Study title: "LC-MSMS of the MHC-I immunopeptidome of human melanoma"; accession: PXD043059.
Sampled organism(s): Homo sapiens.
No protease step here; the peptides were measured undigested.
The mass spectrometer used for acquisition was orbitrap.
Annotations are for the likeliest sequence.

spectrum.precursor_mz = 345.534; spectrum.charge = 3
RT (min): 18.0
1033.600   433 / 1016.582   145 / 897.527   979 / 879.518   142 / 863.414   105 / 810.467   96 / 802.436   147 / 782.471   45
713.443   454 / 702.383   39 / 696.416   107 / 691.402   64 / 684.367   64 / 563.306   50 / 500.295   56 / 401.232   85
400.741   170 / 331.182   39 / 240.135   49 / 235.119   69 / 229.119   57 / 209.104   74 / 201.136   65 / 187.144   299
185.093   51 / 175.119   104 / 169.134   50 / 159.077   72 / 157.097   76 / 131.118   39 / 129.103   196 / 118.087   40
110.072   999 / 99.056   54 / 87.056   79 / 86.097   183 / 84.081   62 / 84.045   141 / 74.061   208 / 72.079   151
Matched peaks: 175.119 y(1) +R; 713.443 y(6); 400.741 y(7)^2 +S; 897.527 y(8) +P; 235.119 b(2) +HP; 500.295 y(4)-NH3; 696.416 y(6)-NH3; 782.471 y(7)-H2O; 879.518 y(8)-H2O; 157.097 PS-CO internal; 185.093 PS internal; 72.079 immonium V; 110.072 immonium H
Hits:
1) HPSPVSRVR [0.99]
Mods: none
Molecular formula: C44H75N17O12
Calculated monoisotopic mass: 1033.5781 Da
Backbone bonds with an ion: 4 of 8
Protein match: Krueppel-like factor 12 (KLF12, Q9Y4X4)
Neutral mass: 1033.580 Da
Order taken from the database: P4-V8